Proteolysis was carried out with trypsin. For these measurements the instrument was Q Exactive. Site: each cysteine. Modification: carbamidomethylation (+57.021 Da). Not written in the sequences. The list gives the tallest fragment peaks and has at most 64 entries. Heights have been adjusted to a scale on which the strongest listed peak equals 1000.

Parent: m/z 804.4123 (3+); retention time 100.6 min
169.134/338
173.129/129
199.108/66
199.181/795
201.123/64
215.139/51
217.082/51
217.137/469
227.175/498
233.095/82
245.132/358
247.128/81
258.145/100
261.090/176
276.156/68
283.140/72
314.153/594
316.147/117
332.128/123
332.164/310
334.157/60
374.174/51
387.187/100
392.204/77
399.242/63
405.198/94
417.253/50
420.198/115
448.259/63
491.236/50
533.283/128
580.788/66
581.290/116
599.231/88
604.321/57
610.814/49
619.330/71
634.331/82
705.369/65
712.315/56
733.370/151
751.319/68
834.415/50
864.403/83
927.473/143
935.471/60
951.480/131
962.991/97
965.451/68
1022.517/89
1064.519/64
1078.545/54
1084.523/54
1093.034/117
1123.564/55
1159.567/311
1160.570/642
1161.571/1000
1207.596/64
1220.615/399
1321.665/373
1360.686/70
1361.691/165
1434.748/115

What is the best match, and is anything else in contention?
1. LLMEAPANHITPTAFANTIEEK (confident, 99%)

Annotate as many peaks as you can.
a2 at 199.181; b2 at 227.175; y11 at 1220.615; y12 at 1321.665; y6 at 733.370; y17^2 at 927.473; y8 at 951.480; int PANHI at 533.283; int MEA at 332.128; y20^2 at 1093.034; y13 at 1434.748; int PANH at 420.198; y3-18 at 387.187; y2-18 at 258.145; y18^2 at 962.991; y3 at 405.198; y9 at 1022.517; int PANHIT at 634.331; int PAN at 283.140; y5 at 619.330; y2 at 276.156; y10 at 1123.564; y20-17^2 at 1084.523; int LME at 374.174; y11^2 at 610.814

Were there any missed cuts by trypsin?
None were missed.

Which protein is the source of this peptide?
Cytosol aminopeptidase (lap3, A0A8P4GE50), residues 200 to 221.

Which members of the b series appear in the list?
b2.